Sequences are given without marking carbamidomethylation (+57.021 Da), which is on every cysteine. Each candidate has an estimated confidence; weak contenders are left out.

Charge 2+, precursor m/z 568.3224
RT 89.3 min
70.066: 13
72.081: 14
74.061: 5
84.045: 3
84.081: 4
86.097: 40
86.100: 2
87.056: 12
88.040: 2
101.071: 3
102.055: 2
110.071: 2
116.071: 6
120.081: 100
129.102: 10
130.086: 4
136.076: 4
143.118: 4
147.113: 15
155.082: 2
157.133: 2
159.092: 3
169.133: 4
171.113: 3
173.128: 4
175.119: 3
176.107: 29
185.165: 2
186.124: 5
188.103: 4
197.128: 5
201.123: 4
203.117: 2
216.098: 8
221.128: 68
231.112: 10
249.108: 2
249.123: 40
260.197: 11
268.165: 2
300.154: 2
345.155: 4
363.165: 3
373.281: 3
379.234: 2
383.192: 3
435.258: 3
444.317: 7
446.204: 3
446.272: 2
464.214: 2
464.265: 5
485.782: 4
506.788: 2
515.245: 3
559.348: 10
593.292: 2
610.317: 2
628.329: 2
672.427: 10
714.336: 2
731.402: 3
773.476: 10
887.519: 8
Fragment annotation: 120.081 is imm(F), 221.128 is a2+, 86.097 is imm(L/I), 249.123 is b2+, 147.113 is y1+, 87.056 is imm(N), 260.197 is y2+, 129.102 is y1-H2O+, 231.112 is b2-H2O+, 773.476 is y7+, 559.348 is y5+, 672.427 is y6+, 216.098 is int(TN), 887.519 is y8+, 444.317 is y4+, 74.061 is imm(T), 188.103 is int(TN-CO), 345.155 is b3-H2O+, 130.086 is y1-NH3+, 84.081 is imm(K-NH3), 485.782 is y9-H2O++, 363.165 is b3+, 446.204 is b4-H2O+, 373.281 is y3+, 435.258 is y8-H2O++, 300.154 is int(LDA), 464.214 is b4+, 88.040 is imm(D)
Candidates:
* FTNTLDAILK [0.99]
Modified residues: none; Precursor mass error: +1.6 ppm; Protein match: Glycosyl hydrolase (CNAG_05077, J9VLL9); Protein positions: 588-597; Observed mass: 1134.630 Da; Order not fixed by the main ion series: F1-T2

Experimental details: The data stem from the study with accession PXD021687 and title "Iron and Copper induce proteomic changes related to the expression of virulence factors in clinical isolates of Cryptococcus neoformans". The sample was prepared from Cryptococcus neoformans VNI. Sample details: strain: clinical isolate 2807 (VNI); material: cytoplasmic protein extract of yeast cells; medium: minimal medium. Proteins were subjected to digestion with trypsin. The instrument used was Q Exactive HF.